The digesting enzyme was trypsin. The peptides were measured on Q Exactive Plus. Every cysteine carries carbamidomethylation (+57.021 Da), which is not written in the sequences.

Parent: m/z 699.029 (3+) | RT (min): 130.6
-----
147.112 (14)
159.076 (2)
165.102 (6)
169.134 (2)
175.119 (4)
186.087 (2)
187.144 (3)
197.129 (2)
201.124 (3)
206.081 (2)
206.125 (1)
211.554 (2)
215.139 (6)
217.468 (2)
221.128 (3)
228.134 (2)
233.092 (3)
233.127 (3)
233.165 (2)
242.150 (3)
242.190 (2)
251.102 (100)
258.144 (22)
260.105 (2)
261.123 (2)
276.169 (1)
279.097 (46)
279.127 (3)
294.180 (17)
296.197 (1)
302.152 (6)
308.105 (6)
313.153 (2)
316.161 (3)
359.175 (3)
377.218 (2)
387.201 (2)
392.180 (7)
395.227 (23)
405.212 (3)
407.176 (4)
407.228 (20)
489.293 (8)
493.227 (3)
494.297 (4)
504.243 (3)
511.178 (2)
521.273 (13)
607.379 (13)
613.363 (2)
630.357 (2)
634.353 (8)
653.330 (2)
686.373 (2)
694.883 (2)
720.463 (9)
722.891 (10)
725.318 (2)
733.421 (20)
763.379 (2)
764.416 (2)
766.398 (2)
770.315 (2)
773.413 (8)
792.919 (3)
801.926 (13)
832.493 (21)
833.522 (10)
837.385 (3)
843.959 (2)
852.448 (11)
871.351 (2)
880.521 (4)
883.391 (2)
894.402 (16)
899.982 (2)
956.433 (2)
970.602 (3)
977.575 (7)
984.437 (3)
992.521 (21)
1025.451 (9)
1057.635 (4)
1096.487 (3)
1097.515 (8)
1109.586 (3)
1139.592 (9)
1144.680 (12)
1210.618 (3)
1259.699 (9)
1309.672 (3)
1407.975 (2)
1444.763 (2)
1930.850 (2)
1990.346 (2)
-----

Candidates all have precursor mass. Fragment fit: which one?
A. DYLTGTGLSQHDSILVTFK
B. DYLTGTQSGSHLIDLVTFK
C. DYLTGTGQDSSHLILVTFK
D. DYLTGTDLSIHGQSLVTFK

C fits best. Totals of matched b and y ions: 14 for A, 13 for B, 18 for C and 13 for D.

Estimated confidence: 0.99
Peaks accounted for:
ion	m/z
y1+	147.11
y2+	294.18
y3+	395.23
y4+	494.30
y5+	607.38
y6+	720.46
y8+	970.60
y9+	1057.64
y11+	1259.70
y11++	630.36
y13+	1444.76
y13++	722.89
y14++	773.41
y15++	801.93
y16++	852.45
b2+	279.10
b3+	392.18
b4+	493.23
y2-H2O+	276.17
y3-H2O+	377.22
y14-H2O++	764.42
y15-H2O++	792.92
y17-H2O++	899.98
a2+	251.10
int. TG	159.08
int. GQ	186.09
int. LT-CO	187.14
int. LT-H2O	197.13
int. VT	201.12
int. LT	215.14